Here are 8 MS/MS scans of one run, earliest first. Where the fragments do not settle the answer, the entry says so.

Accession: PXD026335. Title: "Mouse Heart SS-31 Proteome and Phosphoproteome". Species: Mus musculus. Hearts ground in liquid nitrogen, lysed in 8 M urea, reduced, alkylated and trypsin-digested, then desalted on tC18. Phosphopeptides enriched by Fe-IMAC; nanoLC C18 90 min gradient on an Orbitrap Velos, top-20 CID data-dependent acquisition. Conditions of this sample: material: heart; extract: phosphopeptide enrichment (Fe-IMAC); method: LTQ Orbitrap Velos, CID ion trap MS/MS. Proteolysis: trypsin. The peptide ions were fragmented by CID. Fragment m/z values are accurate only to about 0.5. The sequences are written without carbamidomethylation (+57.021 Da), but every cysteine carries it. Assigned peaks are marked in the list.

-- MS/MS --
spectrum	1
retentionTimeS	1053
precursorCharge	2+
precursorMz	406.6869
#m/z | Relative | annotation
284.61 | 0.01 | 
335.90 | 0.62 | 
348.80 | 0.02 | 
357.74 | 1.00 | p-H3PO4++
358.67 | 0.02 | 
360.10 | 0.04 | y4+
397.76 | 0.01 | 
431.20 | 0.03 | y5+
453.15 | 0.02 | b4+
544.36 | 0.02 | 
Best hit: TS(+79.97)LAGAGR
P(correct): 0.70
Competing matches: T(+79.97)SLAGAGR (prob. 0.20)
Protein: Myosin-binding protein C, cardiac-type (Mybpc3, O70468); Residues: 272-279; Protein's organism: Mus musculus

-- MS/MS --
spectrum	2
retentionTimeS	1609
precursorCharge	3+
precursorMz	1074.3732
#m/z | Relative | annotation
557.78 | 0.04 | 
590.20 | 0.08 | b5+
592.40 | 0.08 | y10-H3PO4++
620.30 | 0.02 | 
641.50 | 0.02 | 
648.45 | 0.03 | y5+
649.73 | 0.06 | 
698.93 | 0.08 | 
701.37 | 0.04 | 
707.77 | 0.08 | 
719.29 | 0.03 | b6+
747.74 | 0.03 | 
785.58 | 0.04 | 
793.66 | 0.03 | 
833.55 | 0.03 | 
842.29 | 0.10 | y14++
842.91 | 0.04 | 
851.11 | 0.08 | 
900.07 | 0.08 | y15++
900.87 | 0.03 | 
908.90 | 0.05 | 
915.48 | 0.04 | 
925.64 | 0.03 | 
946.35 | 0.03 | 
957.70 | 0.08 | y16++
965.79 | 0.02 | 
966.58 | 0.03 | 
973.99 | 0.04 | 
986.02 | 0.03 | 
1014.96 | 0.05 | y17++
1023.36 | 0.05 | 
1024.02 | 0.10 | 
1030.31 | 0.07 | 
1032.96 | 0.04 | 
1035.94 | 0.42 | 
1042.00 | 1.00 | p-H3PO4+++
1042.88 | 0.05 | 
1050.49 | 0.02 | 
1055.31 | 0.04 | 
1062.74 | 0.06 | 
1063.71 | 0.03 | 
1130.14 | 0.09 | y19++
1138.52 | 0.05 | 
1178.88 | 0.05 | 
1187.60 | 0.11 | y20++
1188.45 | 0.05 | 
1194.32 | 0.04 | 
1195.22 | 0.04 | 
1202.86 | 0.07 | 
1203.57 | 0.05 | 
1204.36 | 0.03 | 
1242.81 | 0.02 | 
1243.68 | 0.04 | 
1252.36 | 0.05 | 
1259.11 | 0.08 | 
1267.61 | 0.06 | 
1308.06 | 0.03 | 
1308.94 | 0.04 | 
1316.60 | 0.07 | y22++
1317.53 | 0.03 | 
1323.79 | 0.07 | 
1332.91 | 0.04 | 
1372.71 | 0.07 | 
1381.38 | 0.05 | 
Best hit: (-17.03)-QGYEEEEDDDDDDGDDDS(+79.97)TEHVHQAHR
P(correct): 0.85
Competing matches: (-17.03)-QGYEEEEDDDDDDGDDDST(+79.97)EHVHQAHR (prob. 0.15)
Formula: C123H170N37O64P; Intensity explained: 40%; Protein: Histidine-rich calcium-binding protein (Hrc, Q9WVE4); Residues: 337-363; Protein's organism: Mus musculus

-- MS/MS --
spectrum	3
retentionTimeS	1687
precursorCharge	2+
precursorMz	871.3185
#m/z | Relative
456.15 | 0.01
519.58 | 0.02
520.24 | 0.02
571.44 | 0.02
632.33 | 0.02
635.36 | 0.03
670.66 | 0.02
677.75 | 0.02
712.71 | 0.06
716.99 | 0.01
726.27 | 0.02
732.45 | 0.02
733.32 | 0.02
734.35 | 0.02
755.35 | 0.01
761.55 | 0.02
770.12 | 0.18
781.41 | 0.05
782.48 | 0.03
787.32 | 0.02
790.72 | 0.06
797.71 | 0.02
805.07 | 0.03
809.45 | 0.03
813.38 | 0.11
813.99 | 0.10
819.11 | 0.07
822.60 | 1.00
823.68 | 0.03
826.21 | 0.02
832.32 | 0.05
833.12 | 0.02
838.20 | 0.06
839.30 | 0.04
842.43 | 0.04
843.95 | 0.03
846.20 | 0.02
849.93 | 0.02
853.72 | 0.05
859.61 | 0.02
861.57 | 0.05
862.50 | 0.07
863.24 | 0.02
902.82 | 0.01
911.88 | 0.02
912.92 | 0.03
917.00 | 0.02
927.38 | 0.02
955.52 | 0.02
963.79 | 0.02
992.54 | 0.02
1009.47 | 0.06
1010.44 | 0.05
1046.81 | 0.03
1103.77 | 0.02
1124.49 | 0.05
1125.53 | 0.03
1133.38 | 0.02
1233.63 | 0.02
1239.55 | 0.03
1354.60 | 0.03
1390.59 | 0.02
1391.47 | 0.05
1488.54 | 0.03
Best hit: unidentified

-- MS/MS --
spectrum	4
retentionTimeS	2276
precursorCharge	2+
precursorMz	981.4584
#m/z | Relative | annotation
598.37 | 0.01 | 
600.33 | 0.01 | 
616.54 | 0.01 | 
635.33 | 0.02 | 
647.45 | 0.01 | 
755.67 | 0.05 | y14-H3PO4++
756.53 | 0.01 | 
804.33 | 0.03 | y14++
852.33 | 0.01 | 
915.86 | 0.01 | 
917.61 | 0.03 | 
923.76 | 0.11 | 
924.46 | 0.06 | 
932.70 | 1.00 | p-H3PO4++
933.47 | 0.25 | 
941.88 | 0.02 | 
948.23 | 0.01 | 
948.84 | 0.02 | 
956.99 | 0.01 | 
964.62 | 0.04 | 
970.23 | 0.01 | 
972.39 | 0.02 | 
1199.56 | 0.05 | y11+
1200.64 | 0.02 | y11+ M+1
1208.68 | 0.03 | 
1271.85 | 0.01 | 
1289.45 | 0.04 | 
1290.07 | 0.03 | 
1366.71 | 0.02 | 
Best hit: (-17.03)-QQDLKS(+79.97)PSQRDEIAGAR
P(correct): 0.90
Competing matches: n/a
Formula: C77H129N26O32P; Intensity explained: 58%; Protein: Catenin alpha-3 (Ctnna3, Q65CL1); Residues: 192-208; Protein's organism: Mus musculus

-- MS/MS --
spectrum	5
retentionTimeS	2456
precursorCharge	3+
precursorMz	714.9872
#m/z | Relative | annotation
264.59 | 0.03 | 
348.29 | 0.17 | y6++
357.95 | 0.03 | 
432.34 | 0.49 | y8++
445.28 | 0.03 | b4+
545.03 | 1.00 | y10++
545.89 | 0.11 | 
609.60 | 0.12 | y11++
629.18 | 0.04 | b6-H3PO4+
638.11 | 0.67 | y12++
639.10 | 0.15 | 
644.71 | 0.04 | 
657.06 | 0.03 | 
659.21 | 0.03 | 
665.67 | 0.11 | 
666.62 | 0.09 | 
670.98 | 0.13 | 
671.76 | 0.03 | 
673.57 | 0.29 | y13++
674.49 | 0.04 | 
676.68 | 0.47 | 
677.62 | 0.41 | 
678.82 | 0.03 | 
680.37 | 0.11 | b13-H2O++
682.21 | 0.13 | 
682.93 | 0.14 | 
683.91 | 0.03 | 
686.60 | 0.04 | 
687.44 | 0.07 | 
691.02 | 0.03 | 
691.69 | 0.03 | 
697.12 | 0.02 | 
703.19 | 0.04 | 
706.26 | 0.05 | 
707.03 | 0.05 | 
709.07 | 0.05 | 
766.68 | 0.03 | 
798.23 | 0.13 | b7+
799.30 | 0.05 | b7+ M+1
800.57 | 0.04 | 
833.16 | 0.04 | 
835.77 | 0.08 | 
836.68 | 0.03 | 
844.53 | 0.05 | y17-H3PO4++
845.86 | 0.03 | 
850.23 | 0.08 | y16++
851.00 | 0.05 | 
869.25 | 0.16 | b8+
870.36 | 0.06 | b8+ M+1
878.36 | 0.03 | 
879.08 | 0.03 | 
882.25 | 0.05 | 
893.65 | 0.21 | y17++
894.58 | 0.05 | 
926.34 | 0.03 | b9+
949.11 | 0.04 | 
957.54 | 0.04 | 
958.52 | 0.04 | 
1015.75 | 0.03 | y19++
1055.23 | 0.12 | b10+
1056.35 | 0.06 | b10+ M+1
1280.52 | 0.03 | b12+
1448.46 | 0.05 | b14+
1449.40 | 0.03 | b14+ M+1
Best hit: (+42.01)-ADESS(+79.97)DAAGEPQPAPAPVRR
P(correct): 0.95
Competing matches: n/a
Formula: C85H136N27O36P; Intensity explained: 58%; Protein: Troponin I, cardiac muscle (Tnni3, P48787); Residues: 2-21; Protein's organism: Mus musculus

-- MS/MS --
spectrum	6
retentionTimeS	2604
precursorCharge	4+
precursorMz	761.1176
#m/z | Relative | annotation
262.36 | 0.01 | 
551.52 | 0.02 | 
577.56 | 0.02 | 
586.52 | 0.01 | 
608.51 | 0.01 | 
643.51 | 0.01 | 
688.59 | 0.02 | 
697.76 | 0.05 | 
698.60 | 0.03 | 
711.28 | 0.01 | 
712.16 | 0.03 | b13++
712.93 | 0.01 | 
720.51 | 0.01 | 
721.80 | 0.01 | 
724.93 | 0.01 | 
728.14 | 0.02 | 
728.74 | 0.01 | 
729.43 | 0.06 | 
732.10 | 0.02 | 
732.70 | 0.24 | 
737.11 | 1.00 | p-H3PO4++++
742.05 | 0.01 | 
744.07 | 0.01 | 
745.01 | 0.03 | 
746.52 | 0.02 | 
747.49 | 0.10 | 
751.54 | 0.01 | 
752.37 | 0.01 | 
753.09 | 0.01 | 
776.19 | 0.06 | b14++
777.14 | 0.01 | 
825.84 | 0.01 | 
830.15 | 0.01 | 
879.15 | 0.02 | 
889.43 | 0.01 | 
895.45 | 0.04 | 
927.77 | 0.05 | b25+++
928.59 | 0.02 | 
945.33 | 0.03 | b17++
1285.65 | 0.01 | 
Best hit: (-17.03)-QGHREPVQGEIAHQPLQPTGPSS(+79.97)RESR
P(correct): 0.30
Competing matches: (-17.03)-QGHREPVQGEIAHQPLQPTGPS(+79.97)SRESR (prob. 0.25); (-17.03)-QGHREPVQGEIAHQPLQPTGPSSRES(+79.97)R (prob. 0.20); (-17.03)-QGHREPVQGEIAHQPLQPT(+79.97)GPSSRESR (prob. 0.10)
Protein: Histidine-rich calcium-binding protein (Hrc, Q9WVE4); Residues: 495-521; Protein's organism: Mus musculus

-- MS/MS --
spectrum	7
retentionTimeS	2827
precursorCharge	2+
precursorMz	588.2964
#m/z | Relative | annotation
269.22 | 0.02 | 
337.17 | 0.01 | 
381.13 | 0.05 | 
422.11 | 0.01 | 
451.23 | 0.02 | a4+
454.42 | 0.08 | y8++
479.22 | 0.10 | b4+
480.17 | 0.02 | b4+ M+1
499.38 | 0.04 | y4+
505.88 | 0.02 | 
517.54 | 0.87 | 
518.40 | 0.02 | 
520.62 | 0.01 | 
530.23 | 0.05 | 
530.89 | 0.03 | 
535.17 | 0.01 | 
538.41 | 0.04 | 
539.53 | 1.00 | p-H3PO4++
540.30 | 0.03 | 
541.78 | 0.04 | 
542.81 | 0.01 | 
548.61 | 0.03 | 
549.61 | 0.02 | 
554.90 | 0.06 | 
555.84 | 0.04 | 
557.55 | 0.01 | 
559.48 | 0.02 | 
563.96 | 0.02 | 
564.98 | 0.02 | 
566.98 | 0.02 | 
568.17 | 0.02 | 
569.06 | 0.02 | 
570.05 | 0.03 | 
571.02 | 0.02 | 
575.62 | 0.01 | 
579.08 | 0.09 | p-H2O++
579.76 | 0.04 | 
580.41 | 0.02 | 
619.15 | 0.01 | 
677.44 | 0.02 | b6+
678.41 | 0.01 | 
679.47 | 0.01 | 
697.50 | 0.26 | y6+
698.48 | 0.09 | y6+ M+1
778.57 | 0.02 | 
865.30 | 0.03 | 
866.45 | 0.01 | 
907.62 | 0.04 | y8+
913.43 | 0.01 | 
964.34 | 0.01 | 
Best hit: TS(+79.97)PLPTPVQR
P(correct): 0.70
Competing matches: T(+79.97)SPLPTPVQR (prob. 0.10); other (prob. 0.20)

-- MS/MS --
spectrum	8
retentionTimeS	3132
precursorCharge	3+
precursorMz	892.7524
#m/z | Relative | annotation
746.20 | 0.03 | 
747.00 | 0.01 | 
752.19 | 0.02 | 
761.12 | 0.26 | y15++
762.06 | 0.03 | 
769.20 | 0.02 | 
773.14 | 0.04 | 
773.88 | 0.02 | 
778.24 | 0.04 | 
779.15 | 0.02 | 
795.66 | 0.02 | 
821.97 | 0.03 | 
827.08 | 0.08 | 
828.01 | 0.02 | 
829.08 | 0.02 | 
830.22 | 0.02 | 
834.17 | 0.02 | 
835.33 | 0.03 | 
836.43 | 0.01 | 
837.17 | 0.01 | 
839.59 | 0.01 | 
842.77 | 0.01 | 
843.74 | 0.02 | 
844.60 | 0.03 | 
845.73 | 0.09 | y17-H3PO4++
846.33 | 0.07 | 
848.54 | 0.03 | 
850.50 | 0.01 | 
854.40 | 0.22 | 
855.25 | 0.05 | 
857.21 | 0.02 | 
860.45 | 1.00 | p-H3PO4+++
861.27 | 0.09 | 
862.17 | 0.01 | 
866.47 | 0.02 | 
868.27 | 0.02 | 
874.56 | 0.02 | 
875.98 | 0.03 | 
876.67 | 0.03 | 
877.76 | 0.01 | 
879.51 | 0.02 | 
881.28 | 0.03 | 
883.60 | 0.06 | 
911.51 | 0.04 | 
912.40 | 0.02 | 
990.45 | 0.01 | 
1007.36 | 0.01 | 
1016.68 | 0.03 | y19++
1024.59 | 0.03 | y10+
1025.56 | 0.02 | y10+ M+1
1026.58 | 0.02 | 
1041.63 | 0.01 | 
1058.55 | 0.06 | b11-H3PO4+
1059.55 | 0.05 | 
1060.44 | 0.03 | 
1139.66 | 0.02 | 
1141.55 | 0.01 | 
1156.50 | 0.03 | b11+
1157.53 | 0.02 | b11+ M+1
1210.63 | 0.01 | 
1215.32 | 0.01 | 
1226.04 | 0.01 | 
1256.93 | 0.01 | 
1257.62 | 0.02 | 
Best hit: GLGDQSSSRTS(+79.97)PGRADLPGSSSTFTK
P(correct): 0.60
Competing matches: GLGDQSSS(+79.97)RTSPGRADLPGSSSTFTK (prob. 0.10); GLGDQS(+79.97)SSRTSPGRADLPGSSSTFTK (prob. 0.05); GLGDQSS(+79.97)SRTSPGRADLPGSSSTFTK (prob. 0.05); other (prob. 0.20)
Protein: Sorbin and SH3 domain-containing protein 2 (Sorbs2, Q3UTJ2); Residues: 348-373; Protein's organism: Mus musculus